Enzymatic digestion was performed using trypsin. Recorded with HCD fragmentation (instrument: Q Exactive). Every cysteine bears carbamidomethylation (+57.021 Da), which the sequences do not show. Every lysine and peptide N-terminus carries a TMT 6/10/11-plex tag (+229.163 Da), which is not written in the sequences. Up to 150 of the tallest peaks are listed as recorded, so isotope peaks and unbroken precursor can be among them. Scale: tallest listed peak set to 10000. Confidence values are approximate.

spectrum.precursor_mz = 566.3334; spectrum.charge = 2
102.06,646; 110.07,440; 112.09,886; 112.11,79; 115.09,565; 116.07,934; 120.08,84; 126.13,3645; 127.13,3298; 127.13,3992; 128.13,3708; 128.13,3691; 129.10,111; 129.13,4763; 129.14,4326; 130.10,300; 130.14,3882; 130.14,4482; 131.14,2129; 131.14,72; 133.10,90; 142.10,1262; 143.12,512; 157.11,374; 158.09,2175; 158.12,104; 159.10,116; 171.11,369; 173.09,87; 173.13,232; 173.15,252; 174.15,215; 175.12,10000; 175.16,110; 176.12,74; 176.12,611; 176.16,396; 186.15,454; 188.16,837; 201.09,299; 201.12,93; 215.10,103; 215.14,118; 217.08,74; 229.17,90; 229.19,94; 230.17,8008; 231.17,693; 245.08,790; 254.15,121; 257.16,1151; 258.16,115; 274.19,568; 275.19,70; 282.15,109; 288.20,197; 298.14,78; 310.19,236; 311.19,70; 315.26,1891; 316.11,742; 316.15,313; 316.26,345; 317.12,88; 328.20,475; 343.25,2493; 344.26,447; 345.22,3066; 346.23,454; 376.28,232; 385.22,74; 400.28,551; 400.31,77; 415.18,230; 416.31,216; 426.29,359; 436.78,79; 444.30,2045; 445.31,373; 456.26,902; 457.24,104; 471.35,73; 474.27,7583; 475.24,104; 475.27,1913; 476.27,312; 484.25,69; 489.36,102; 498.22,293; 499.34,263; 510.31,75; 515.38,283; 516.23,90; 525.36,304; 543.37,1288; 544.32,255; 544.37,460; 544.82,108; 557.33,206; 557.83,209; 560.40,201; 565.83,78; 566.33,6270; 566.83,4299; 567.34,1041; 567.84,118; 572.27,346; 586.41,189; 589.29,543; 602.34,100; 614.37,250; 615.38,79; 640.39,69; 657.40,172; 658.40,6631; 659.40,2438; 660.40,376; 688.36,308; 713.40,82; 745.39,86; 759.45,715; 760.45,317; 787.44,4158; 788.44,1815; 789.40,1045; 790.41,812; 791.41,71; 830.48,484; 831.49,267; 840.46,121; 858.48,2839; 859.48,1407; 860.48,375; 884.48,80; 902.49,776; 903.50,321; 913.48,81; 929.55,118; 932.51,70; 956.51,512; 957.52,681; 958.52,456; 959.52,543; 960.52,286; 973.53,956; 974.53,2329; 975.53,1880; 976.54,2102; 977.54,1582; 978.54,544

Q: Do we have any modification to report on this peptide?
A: None.

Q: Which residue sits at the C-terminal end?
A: Arginine, R.

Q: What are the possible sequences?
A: LTVDEAVR - very strong

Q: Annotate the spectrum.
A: [(102.06, "Imm-E"), (112.09, "Imm-R-NH3"), (126.13, "reporter"), (127.13, "reporter"), (127.13, "reporter"), (128.13, "reporter"), (128.13, "reporter"), (129.13, "reporter"), (129.14, "reporter"), (130.14, "reporter"), (130.14, "reporter"), (131.14, "reporter"), (131.14, "reporter"), (143.12, "int AV-CO"), (157.11, "y1-H2O"), (158.09, "y1-NH3"), (159.10, "y1-NH3 isotope"), (171.11, "int AV"), (173.09, "int EA-CO"), (173.13, "int TV-CO"), (175.12, "y1"), (176.12, "y1 isotope"), (201.09, "int EA"), (201.12, "int TV"), (215.10, "int VD"), (217.08, "int DE-CO"), (230.17, "intact tag"), (231.17, "intact tag isotope"), (245.08, "int DE"), (257.16, "y2-NH3"), (258.16, "y2-NH3 isotope"), (274.19, "y2"), (275.19, "y2 isotope"), (298.14, "int TVD-H2O"), (315.26, "a1"), (316.11, "int DEA"), (316.15, "int TVD"), (316.26, "a1 isotope"), (317.12, "int DEA isotope"), (328.20, "y3-NH3"), (343.25, "b1"), (344.26, "b1 isotope"), (345.22, "y3"), (346.23, "y3 isotope"), (415.18, "int VDEA"), (416.31, "a2"), (426.29, "b2-H2O"), (444.30, "b2"), (445.31, "b2 isotope"), (456.26, "y4-H2O"), (457.24, "y4-NH3"), (474.27, "y4"), (475.27, "y4 isotope"), (476.27, "y4 2nd isotope"), (515.38, "a3"), (525.36, "b3-H2O"), (543.37, "b3"), (544.37, "b3 isotope"), (557.33, "p-H2O 2+"), (557.83, "p-H2O 2+ isotope"), (566.33, "p 2+"), (566.83, "p 2+ isotope"), (567.34, "p 2+ 2nd isotope"), (567.84, "p 2+ 3rd isotope"), (572.27, "y5-NH3"), (589.29, "y5"), (640.39, "b4-H2O"), (658.40, "b4"), (659.40, "b4 isotope"), (660.40, "b4 2nd isotope"), (688.36, "y6"), (759.45, "a5"), (760.45, "a5 isotope"), (787.44, "b5"), (788.44, "b5 isotope"), (830.48, "a6"), (831.49, "a6 isotope"), (840.46, "b6-H2O"), (858.48, "b6"), (859.48, "b6 isotope"), (860.48, "b6 2nd isotope")]

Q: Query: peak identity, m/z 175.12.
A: m/z 175.12 is labelled y1, which refers to the last residue (R), charge 1+.

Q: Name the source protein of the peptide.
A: Plectin (Plec, Q9QXS1), residues 3220 to 3227.